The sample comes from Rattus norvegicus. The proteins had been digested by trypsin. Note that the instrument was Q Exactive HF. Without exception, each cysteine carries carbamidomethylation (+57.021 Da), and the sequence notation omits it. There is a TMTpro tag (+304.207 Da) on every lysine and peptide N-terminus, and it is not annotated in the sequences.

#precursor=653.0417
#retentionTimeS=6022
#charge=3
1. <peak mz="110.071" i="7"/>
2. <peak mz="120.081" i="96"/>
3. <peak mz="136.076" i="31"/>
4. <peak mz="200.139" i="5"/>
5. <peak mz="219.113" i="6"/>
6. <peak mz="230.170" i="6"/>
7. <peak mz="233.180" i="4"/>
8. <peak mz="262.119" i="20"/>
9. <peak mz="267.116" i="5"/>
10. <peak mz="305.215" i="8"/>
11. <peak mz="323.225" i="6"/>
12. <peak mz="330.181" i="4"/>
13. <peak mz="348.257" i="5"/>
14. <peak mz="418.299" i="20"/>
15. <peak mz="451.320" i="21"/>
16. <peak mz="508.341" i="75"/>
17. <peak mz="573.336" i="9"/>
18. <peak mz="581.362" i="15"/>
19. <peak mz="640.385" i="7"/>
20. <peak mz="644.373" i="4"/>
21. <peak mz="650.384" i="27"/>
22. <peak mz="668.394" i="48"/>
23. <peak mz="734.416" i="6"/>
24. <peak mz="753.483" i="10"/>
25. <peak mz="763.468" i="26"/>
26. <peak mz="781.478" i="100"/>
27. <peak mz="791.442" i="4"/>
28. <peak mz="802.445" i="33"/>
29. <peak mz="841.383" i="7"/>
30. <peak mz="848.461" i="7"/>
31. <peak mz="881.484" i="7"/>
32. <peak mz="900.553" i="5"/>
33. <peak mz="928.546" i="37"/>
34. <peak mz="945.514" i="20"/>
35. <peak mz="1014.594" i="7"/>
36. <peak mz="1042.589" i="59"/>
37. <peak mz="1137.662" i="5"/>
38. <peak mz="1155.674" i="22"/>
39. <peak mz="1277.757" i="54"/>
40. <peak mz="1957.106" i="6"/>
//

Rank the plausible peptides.
* IYSLFNLYMGK - 0.99

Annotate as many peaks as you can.
120.081 [immonium F] | 136.076 [immonium Y] | 262.119 [FN internal] | 305.215 [intact tag] | 418.299 [b1+] | 451.320 [y1+] | 508.341 [y2+] | 581.362 [b2+] | 650.384 [b3-H2O+] | 668.394 [b3+] | 753.483 [a4+] | 763.468 [b4-H2O+] | 781.478 [b4+] | 802.445 [y4+] | 900.553 [a5+] | 928.546 [b5+] | 1014.594 [a6+] | 1042.589 [b6+] | 1137.662 [b7-H2O+] | 1155.674 [b7+] | 1957.106 [precursor+]

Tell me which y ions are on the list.
y1, y2 and y4.

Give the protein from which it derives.
Ras GTPase-activating protein 3 (Rasa3, Q9QYJ2), residues 733 to 743.

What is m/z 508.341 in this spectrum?
The annotation at m/z 508.341 is y2+, which stands for the last 2 residues (GK), charge 1+.

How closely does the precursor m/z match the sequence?
From the calculated m/z, 653.0419, an error of -0.4 ppm follows.